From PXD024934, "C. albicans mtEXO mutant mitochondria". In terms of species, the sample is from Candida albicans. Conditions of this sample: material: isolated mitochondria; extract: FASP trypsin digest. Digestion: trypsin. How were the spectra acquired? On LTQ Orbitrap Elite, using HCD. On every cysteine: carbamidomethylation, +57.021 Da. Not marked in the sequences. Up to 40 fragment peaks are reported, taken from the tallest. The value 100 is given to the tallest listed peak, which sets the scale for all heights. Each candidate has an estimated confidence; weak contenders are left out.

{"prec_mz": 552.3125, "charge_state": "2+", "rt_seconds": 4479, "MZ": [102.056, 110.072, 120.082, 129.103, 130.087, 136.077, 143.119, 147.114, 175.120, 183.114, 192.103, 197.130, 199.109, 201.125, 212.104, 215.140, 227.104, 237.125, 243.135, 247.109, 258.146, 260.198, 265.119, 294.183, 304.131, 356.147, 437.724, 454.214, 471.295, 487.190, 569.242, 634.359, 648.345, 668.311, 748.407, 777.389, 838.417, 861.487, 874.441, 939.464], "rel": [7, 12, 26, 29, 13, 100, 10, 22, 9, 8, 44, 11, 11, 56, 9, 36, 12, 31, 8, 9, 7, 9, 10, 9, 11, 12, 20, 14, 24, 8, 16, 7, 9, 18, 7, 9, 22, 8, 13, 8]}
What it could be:
1. EILNYPNLK (99%)
PTMs: none
Monoisotopic mass: 1102.6023 Da
Mass error: +7.4 ppm
Bonds covered: 6 of 8
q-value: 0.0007
Source protein: tRNA modification protein (MTO1, Q5A7B1)
Location: 142-150
Organism: Candida albicans
Neutral mass: 1102.610 Da
Marked peaks:
147.114  y(1)+
260.198  y(2)+
471.295  y(4)+
634.359  y(5)+
748.407  y(6)+
861.487  y(7)+
243.135  b(2)+
129.103  y(1)-H2O+
130.087  y(1)-NH3+
102.056  a(1)+
215.140  a(2)+
136.077  Imm-Y
Probable second peptide in the scan: YTGIVDCFK, 2+, precursor 551.77. Ions: b(2)+ 265.119, y(2)+ 294.183, y(3)+ 454.214, y(4)+ 569.242, y(5)+ 668.311, y(7)+ 838.417, y(8)+ 939.464